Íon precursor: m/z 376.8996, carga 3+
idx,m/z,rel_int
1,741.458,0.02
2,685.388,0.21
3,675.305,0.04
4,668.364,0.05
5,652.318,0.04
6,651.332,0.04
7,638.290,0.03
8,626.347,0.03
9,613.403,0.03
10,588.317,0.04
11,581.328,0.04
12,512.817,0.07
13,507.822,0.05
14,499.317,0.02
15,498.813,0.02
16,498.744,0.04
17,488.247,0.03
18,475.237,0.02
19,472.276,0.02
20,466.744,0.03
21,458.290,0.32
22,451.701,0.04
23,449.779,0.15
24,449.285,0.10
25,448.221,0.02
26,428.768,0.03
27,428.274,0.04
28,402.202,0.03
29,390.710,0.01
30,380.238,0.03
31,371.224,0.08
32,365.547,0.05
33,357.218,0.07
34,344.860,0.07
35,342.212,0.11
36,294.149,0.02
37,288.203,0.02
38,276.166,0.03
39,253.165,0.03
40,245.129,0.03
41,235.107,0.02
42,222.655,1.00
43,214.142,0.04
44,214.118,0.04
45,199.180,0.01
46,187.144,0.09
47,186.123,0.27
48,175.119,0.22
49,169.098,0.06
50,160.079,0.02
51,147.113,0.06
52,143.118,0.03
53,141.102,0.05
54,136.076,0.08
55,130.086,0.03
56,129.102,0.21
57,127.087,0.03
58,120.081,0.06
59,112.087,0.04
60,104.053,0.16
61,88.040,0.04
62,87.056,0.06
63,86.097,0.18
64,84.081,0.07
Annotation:
ion	m/z
immonium K-NH3	84.081
immonium L/I	86.097
immonium N	87.056
immonium R-NH3	112.087
y1	175.119
y3-NH3++	214.142
y3++	222.655
y2	288.203
b6-NH3	668.364
b6	685.388
Rank 1: KIESLNRLR (0.40)
Neutral mass: 1127.677 Da

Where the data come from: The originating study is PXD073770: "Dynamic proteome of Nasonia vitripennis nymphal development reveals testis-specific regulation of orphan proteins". Taxonomy: Nasonia vitripennis. The enzyme used for digestion was trypsin. Acquisition instrument: Q Exactive HF.